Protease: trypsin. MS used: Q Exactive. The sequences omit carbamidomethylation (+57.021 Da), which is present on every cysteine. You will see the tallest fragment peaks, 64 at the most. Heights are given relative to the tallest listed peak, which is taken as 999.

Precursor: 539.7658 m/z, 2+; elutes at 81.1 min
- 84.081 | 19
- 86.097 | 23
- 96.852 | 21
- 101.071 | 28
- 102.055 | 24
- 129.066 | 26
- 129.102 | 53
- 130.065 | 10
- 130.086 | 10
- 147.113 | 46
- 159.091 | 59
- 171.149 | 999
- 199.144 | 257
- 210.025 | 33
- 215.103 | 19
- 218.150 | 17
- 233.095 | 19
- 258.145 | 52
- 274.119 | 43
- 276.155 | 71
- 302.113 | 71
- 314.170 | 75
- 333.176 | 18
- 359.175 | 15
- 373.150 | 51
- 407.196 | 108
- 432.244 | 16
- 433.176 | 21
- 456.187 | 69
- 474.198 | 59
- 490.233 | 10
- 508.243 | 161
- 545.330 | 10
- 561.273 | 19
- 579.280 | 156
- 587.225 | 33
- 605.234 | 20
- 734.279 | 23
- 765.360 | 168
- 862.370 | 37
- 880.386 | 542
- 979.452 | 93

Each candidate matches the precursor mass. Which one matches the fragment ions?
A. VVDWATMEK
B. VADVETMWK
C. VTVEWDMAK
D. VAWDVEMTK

(A)

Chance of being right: 0.99
Fragment annotation: y1+ (147.11), y2+ (276.16), y3+ (407.20), y4+ (508.24), y5+ (579.28), y6+ (765.36), y7+ (880.39), y8+ (979.45), y8++ (490.23), b2+ (199.14), b3+ (314.17), y1-H2O+ (129.10), y1-NH3+ (130.09), y2-H2O+ (258.15), y5-H2O+ (561.27), y7-H2O+ (862.37), a2+ (171.15), VD internal (215.10), TM internal (233.10), DW-CO internal (274.12), DW internal (302.11), DWA internal (373.15), ATME internal (433.18), DWAT internal (474.20), imm K-NH3 (84.08), imm E (102.06), imm W (159.09)